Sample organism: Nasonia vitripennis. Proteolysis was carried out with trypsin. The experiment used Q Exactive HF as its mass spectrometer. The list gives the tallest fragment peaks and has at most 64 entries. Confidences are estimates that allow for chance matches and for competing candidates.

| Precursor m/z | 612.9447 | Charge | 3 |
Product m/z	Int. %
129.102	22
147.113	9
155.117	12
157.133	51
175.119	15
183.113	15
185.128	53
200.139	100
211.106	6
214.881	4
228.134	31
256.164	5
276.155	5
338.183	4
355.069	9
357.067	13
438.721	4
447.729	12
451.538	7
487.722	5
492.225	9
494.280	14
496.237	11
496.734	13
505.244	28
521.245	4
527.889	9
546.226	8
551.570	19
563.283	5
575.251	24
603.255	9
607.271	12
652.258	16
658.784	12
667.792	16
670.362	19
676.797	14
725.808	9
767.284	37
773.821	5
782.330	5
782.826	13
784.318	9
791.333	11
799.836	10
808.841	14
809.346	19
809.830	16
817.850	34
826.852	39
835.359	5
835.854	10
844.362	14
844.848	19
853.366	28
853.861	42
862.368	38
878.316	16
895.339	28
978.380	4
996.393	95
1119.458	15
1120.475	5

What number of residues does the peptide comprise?
Residue count: 16.

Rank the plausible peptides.
IAANDNGGDDREDRYR
P(correct): 99%

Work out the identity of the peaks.
157.133: a2
175.119: y1
185.128: b2
256.164: b3
338.183: y2
438.721: y6-H2O(2+)
447.729: y6(2+)
494.280: y3
496.237: y7-H2O(2+)
496.734: y7-NH3(2+)
505.244: y7(2+)
527.889: y13(3+)
551.570: y14(3+)
575.251: y15(3+)
607.271: precursor-NH3(3+)
667.792: y11-H2O(2+)
676.797: y11(2+)
725.808: y12-NH3(2+)
782.330: y13-H2O(2+)
782.826: y13-NH3(2+)
791.333: y13(2+)
817.850: y14-H2O(2+)
826.852: y14(2+)
853.366: y15-H2O(2+)
853.861: y15-NH3(2+)
862.368: y15(2+)
Likely also present: NLTQDC(+57.02)SEEK, 2+, precursor 612.26. Ions: y1 147.113, b2 228.134, y2 276.155, y4 492.225, y5 652.258, y6 767.284, y7 895.339, y8 996.393